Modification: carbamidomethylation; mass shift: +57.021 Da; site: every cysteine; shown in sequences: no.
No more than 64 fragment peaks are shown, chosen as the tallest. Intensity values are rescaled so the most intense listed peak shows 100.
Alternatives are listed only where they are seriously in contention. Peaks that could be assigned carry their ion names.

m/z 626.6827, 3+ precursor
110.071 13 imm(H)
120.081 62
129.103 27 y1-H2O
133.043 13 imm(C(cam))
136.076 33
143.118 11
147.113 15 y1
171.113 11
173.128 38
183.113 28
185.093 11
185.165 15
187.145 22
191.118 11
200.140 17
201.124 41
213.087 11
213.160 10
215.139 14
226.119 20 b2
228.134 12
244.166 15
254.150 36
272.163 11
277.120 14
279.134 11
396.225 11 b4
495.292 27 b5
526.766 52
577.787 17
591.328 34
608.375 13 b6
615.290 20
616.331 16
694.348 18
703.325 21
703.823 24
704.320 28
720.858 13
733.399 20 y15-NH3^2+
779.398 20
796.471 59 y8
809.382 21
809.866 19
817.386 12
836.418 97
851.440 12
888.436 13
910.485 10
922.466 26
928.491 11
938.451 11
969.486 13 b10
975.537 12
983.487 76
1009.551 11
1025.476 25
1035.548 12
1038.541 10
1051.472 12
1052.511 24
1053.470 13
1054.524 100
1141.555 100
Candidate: PQVAVICGSGLGGLTAHLK
ID confidence: likely, 75%
Next best: anything else [unlikely, 25%]

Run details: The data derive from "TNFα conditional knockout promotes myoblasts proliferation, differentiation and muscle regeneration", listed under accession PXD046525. Biological source: Mus musculus. Recorded for this sample: material: primary myoblasts; genotype: floxed control (Tnf flox); time: 2 days differentiation; extract: cytoplasmic protein fraction. Peptides were produced with trypsin as the protease. Mass spectrometer: Orbitrap Exploris 480. Fragmentation method: HCD.